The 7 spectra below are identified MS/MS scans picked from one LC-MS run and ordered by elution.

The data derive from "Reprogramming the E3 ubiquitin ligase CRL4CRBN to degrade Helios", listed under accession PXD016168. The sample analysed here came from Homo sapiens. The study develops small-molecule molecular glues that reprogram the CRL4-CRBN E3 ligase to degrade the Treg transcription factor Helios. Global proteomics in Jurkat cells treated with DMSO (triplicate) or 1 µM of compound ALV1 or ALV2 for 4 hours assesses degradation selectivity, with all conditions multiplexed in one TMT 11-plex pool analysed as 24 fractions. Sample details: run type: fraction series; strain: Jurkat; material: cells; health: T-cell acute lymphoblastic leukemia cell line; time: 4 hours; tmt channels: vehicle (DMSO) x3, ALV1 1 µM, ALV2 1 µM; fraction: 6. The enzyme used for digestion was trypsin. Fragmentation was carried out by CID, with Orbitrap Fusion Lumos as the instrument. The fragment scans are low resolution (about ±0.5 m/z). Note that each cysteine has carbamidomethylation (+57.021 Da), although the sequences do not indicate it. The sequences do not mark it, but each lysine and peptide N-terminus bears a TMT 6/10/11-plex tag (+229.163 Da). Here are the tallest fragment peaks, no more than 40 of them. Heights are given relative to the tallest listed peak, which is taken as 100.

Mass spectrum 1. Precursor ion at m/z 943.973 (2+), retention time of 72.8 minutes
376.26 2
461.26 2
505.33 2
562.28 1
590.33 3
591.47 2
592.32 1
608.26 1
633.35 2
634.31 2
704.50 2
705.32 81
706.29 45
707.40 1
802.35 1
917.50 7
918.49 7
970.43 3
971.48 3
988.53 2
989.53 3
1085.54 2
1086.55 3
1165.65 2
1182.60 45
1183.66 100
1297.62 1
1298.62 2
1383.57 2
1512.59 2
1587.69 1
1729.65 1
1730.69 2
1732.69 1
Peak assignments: 376.26 (y1), 461.26 (b2), 505.33 (y2), 562.28 (a3), 590.33 (b3), 634.31 (y3), 705.32 (b4), 706.29 (b4 M+1), 917.50 (y5), 970.43 (b7), 971.48 (y6-17), 1165.65 (y8-17), 1182.60 (y8)
Proposed peptide: ACEDPPAPWEEK
Reliability: 0.99
Competing matches: none
Modified residues: only the fixed ones; Chemical formula: C78[13C]8H129N17[15N]2O26S; Theoretical neutral mass: 1885.9286 Da

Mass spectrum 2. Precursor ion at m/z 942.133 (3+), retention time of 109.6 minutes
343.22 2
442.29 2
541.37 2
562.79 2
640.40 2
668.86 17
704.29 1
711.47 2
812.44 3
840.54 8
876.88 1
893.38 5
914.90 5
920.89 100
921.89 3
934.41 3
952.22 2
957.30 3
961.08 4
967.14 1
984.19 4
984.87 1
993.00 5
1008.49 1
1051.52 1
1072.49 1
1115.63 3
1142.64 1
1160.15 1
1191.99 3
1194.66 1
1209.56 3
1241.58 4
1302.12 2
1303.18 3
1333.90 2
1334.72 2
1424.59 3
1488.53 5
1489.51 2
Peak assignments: 343.22 (b1), 442.29 (b2), 541.37 (b3), 640.40 (b4), 668.86 (b10^2), 711.47 (b5), 840.54 (b6), 934.41 (b15^2), 957.30 (y7), 993.00 (y16^2), 1115.63 (b18^2), 1191.99 (y20^2), 1241.58 (y21^2), 1488.53 (y12), 1489.51 (y12 M+1)
Proposed peptide: IVVVAEQRPDASEEDSFQWM(ox)SR
Reliability: 0.99
Competing matches: none
Modified residues: oxidation on M20; Chemical formula: C119[13C]4H191N32[15N]O41S; Theoretical neutral mass: 2823.3700 Da

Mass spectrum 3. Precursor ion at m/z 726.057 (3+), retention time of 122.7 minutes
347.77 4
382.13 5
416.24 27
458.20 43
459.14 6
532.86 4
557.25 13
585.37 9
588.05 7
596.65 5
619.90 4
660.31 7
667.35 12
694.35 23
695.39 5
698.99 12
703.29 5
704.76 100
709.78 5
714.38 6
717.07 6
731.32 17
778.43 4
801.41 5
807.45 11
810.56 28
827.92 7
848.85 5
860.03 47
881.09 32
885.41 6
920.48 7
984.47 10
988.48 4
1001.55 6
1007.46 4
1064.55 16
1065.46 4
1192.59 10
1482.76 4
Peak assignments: 347.77 (y5^2), 416.24 (b2), 458.20 (y3), 459.14 (y3 M+1), 532.86 (y9^2), 557.25 (y4), 585.37 (b10^2), 596.65 (y10^2), 660.31 (b4), 694.35 (y5), 695.39 (y5 M+1), 703.29 (a5), 731.32 (b5), 801.41 (b14-18^2), 807.45 (y6), 810.56 (b14^2), 860.03 (b15^2), 881.09 (y16^2), 885.41 (b7), 920.48 (y7), 984.47 (b8), 1001.55 (b17^2), 1007.46 (y8), 1064.55 (y9), 1065.46 (y9 M+1), 1192.59 (y10), 1482.76 (b13)
Proposed peptide: ADPM(ox)APGVQGSLLHVPWR
Reliability: 0.99
Competing matches: none
Modified residues: oxidation on M4; Chemical formula: C95[13C]4H155N26[15N]O26S; Theoretical neutral mass: 2175.1462 Da

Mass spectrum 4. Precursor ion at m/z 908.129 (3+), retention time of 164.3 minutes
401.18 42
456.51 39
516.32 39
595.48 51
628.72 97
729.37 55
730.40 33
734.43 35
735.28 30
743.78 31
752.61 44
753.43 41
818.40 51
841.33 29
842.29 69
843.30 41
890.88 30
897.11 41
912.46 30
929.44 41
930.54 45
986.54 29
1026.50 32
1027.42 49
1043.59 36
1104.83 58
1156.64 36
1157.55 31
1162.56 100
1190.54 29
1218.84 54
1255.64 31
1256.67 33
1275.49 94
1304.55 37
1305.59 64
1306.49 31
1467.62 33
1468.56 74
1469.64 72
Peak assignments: 401.18 (y3), 516.32 (y4), 595.48 (y9^2), 729.37 (b4), 730.40 (b4 M+1), 734.43 (y11^2), 752.61 (y6), 841.33 (y13^2), 897.11 (b13-18^2 or y14^2), 912.46 (y7), 929.44 (b6), 1026.50 (y8), 1156.64 (b8), 1157.55 (b8 M+1), 1190.54 (y19^2), 1255.64 (b9), 1304.55 (y10), 1467.62 (y11)
Proposed peptide: LEEQLSINVYDYNCHVDLIR
Reliability: 0.99
Competing matches: none
Modified residues: only the fixed ones; Chemical formula: C117[13C]4H189N30[15N]O38S; Theoretical neutral mass: 2721.3635 Da

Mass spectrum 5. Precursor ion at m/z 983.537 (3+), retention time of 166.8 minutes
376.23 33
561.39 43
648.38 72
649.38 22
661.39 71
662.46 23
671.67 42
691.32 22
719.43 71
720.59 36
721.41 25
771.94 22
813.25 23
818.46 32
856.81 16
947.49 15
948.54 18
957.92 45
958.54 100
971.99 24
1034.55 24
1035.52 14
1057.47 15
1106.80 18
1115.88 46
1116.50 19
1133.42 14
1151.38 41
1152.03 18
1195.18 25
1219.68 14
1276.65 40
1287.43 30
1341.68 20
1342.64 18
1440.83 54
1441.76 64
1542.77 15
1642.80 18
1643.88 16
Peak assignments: 376.23 (y1), 561.39 (y3), 648.38 (y4), 649.38 (y4 M+1), 661.39 (b5), 662.46 (b5 M+1), 719.43 (y5), 720.59 (y5 M+1), 771.94 (b14^2), 813.25 (b15-18^2), 818.46 (y6), 947.49 (y7), 957.92 (b18^2), 1034.55 (y8), 1035.52 (y8 M+1), 1106.80 (b21-18^2), 1115.88 (b21^2), 1151.38 (b22^2), 1219.68 (y10), 1287.43 (b25^2), 1341.68 (b12), 1342.64 (b12 M+1), 1440.83 (b13), 1642.80 (b15), 1643.88 (b15 M+1)
Proposed peptide: ASSSVPASLAQLVTTSNASEVASGQK
Reliability: 0.90
Competing matches: none
Modified residues: only the fixed ones; Chemical formula: C119[13C]8H216N32[15N]2O45; Theoretical neutral mass: 2947.5868 Da

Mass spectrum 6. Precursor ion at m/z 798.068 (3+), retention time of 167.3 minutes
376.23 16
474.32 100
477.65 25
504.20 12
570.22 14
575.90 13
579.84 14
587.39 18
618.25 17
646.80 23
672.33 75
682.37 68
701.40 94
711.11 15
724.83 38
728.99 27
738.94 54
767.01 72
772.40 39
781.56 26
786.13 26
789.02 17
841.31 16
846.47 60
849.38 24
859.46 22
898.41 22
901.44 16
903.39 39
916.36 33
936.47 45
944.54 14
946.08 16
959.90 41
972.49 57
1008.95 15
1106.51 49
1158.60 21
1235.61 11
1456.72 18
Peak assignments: 474.32 (y4), 579.84 (b8^2), 587.39 (y5), 618.25 (y11^2), 672.33 (b10^2), 701.40 (b4), 711.11 (y12^2), 728.99 (b11^2), 772.40 (b12^2), 846.47 (y15^2), 849.38 (y7), 901.44 (b6), 903.39 (b14^2), 936.47 (y8), 944.54 (a7), 959.90 (b15^2), 972.49 (b7), 1008.95 (b16^2), 1106.51 (y10), 1158.60 (b8), 1456.72 (b11)
Proposed peptide: NPEMVTAWQGLSDM(ox)LPTTR
Reliability: 0.99
Competing matches: none
Modified residues: oxidation on M14; Chemical formula: C100[13C]4H167N26[15N]O33S2; Theoretical neutral mass: 2391.1766 Da

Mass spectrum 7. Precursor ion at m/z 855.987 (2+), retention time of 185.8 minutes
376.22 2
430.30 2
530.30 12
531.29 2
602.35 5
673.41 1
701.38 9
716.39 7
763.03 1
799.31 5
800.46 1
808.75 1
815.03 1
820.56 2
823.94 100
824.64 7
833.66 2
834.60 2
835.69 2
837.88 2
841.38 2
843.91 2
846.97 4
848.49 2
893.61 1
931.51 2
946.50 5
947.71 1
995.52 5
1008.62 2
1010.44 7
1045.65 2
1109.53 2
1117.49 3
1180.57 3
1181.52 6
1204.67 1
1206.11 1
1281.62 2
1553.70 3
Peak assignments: 376.22 (y1), 530.30 (y3), 531.29 (b3), 602.35 (b4), 701.38 (b5), 716.39 (y4), 846.97 (parent-18^2), 848.49 (b6), 995.52 (b7), 1010.44 (y6), 1109.53 (y7), 1180.57 (y8), 1181.52 (b8), 1281.62 (y9)
Proposed peptide: SLTAVFM(ox)WPGK
Reliability: 0.99
Competing matches: none
Modified residues: oxidation on M7; Chemical formula: C75[13C]8H129N15[15N]2O19S; Theoretical neutral mass: 1709.9580 Da